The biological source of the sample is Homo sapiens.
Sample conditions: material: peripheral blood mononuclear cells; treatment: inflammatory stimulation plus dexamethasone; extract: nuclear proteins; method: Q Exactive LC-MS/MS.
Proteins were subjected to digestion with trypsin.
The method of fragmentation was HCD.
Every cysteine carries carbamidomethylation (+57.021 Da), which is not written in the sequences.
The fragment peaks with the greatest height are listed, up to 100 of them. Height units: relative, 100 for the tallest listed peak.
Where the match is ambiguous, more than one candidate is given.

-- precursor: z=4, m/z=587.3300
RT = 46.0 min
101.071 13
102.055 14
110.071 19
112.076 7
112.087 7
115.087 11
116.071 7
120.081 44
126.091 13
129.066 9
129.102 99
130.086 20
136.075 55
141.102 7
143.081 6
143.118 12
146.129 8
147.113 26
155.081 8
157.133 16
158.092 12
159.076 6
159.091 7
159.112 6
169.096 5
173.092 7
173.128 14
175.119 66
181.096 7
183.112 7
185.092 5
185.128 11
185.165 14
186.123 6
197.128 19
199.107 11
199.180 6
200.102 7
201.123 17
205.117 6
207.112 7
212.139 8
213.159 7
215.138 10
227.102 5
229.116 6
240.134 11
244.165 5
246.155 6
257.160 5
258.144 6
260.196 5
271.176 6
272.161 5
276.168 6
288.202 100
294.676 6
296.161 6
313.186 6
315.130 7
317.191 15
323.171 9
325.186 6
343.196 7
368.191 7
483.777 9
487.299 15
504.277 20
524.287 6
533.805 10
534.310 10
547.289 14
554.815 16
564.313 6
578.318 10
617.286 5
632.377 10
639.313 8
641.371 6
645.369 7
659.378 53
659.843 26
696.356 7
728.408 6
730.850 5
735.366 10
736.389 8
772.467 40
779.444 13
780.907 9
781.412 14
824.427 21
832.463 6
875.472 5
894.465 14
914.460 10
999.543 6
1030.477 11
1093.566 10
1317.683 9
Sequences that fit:
1. LPFQ[Deamidated]RLVREIAQDFKTDLR: 0.55
2. LPFQRLVREIAQDFKTDLR with an M+1 precursor: 0.35
A deamidated peptide is hard to tell from a heavier isotope of the unmodified one.
Precursor neutral mass: 2345.291 Da
Fragment assignments for the leading candidate: imm(Q) (101.071), imm(E) (102.055), imm(R-NH3) (112.087), imm(F) (120.081), y1-NH3 (158.092), y1 (175.119), y2-NH3 (271.176), y2 (288.202), int. IAQ (313.186), int. AQD (315.130), y4 (504.277), y9 2+ (547.289), y5 (632.377), y11-NH3 2+ (659.843), y6 (779.444), y7 (894.465), y9 (1093.566), y11-H2O (1317.683)